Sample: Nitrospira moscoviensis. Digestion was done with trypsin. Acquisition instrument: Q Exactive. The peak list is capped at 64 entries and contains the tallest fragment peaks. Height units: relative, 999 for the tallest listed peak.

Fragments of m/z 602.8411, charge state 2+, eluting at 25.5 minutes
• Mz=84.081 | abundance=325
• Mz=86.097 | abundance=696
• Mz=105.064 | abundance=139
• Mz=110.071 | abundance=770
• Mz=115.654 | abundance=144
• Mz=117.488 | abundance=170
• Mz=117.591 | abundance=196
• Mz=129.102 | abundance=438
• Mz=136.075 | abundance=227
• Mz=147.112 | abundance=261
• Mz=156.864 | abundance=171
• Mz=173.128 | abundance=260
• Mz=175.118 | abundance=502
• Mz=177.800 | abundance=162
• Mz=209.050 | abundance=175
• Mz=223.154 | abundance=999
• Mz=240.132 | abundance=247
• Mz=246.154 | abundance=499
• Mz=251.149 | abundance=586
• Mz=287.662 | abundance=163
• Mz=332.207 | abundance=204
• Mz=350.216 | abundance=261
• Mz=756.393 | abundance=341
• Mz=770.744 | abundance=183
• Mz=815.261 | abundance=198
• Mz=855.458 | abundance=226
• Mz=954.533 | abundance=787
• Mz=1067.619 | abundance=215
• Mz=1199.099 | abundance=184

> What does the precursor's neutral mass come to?
Using (m/z − 1.00728) × 2, the mass is 1203.668 Da.

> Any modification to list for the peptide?
No reportable modification.

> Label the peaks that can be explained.
y1: 175.12
y7: 756.39
y8: 855.46
y9: 954.53
y10: 1067.62
b2: 251.15
b3: 350.22
b3-H2O: 332.21
a2: 223.15
Imm-L/I: 86.10
Imm-H: 110.07

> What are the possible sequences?
HIVVPQGAVER, 99%

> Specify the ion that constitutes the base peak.
The ion a2 gives the peak at m/z 223.154; it corresponds to the first 2 residues (HI), charge 1+, minus CO.

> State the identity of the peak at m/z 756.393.
The ion y7 accounts for m/z 756.393: the last 7 residues (PQGAVER), charge 1+.